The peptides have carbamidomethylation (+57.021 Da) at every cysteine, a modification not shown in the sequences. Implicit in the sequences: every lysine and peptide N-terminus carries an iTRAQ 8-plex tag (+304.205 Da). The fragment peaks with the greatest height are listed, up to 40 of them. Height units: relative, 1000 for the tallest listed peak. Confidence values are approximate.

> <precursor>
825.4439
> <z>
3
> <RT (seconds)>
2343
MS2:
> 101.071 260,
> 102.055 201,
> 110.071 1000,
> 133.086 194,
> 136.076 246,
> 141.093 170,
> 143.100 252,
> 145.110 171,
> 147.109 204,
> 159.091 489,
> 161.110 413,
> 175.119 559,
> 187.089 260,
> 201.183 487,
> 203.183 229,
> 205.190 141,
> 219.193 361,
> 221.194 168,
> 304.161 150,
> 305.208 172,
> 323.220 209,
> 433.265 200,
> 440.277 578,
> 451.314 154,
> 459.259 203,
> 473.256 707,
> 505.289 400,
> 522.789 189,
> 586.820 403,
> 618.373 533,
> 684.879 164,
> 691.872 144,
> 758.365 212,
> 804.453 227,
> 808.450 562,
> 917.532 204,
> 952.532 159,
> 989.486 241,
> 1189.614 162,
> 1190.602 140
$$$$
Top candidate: QFIDHVQITVAETVGVEER, probability 99%
PTMs: only the fixed ones
Formula: C102[13C]7H176N29[15N]O35
Monoisotopic mass: 2473.3120 Da
From protein: Glucose-6-phosphate 1-dehydrogenase (zwf, B0JT83)
Position in protein: 224-242
Taxon: Microcystis aeruginosa
Precursor neutral mass: 2473.310 Da
Order not shown by the fragments: F2-D4, T9-V10, A11-E17
Fragment ions:
* 101.071 = Q immonium
* 102.055 = E immonium
* 110.071 = H immonium
* 175.119 = y_1
* 304.161 = y_2
* 433.265 = b_1
* 473.256 = b_5 2+
* 522.789 = b_6 2+
* 586.820 = b_7 2+
* 684.879 = b_9-H2O 2+
* 808.450 = b_4
* 989.486 = y_9
* 1189.614 = y_11

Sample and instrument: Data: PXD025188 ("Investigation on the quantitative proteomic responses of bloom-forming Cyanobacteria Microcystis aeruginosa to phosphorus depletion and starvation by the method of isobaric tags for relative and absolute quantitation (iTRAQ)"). The sample originates from Microcystis aeruginosa. The sample: strain: FACHB-905; material: cells; medium: BG-11 with varied phosphorus; time: 7 days; mixed conditions: phosphorus 5.4 mg/L (2 replicates), 0.054 mg/L (3 replicates), 0 mg/L (3 replicates); fraction: SCX fraction 10. Proteins were digested with trypsin. Spectra were acquired by HCD fragmentation; the instrument was Q Exactive HF.